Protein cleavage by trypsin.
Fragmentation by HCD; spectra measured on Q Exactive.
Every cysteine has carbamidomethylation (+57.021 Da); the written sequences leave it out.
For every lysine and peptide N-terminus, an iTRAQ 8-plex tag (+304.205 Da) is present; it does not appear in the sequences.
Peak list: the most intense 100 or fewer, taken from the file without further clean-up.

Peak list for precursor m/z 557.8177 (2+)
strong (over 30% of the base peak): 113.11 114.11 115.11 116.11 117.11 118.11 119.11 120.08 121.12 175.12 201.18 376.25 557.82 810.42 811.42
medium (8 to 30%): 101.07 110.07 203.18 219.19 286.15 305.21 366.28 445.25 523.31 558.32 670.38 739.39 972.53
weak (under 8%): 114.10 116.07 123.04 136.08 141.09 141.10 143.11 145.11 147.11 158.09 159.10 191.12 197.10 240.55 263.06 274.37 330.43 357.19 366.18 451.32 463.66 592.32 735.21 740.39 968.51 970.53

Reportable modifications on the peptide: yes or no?
Negative.

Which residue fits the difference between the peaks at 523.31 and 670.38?
The separation is 147.07, consistent with phenylalanine (F) at residue mass 147.07.

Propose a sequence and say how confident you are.
AFFAAQR
Confidence: 90%

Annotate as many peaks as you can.
101.07 = Imm-Q, 113.11 = tag reporter, 114.10 = tag reporter, 114.11 = tag reporter, 115.11 = tag reporter, 116.11 = tag reporter, 117.11 = tag reporter, 118.11 = tag reporter, 119.11 = tag reporter, 121.12 = tag reporter, 158.09 = y1-NH3+, 175.12 = y1+, 286.15 = y2-NH3+, 305.21 = cleaved tag, 357.19 = y3-NH3+, 366.18 = internal FFA, 376.25 = b1+, 445.25 = y4+, 523.31 = b2+, 557.82 = p++, 558.32 = p++ iso1, 592.32 = y5+, 670.38 = b3+, 739.39 = y6+, 740.39 = y6+ iso1

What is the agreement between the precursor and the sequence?
Taking 557.8192 as the calculated m/z, the error equals -2.6 ppm.